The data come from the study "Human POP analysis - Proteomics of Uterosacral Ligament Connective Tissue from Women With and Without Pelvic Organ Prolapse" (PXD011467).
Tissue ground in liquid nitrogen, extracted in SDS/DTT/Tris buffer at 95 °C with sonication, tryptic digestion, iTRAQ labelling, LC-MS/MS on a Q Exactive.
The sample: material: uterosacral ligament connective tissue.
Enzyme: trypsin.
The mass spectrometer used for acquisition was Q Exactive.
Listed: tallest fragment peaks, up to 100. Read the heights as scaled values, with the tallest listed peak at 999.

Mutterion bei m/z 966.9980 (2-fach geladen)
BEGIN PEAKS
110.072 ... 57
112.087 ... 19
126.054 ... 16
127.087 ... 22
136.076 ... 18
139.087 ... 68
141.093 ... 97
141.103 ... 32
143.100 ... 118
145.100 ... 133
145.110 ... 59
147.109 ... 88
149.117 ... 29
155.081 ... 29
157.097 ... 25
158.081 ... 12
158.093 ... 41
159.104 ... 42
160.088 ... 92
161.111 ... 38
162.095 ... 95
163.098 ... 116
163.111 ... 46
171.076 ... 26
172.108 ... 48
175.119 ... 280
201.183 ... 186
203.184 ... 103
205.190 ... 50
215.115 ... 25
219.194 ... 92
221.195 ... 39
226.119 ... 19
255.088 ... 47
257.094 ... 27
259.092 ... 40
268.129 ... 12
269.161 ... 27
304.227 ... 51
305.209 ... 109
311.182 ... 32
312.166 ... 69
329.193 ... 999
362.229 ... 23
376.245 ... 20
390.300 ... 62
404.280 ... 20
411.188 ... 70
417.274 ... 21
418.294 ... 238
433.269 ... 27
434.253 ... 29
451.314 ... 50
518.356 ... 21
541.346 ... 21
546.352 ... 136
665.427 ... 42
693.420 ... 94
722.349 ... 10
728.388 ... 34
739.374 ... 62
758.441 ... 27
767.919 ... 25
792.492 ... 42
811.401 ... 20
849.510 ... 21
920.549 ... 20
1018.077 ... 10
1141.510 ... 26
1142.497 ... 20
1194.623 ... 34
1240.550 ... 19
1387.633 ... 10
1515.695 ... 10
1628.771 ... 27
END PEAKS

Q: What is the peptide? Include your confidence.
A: (+304.21)-IQFVGAC(+57.02)NPPTDPGR (secure)

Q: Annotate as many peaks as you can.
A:
329.193 y3
175.119 y1
418.294 b1
546.352 b2
693.420 b3
411.188 PPTD internal
312.166 y3-NH3
739.374 y7
390.300 a1
665.427 a3
792.492 b4
158.093 y1-NH3
1194.623 b8
311.182 y3-H2O
155.081 PG internal
1141.510 y11
215.115 y2-NH3
157.097 VG internal
127.087 PG-CO internal
518.356 a2
849.510 b5
920.549 b6
1240.550 y12
112.087 R-NH3 immonium
1515.695 y14
722.349 y7-NH3
1387.633 y13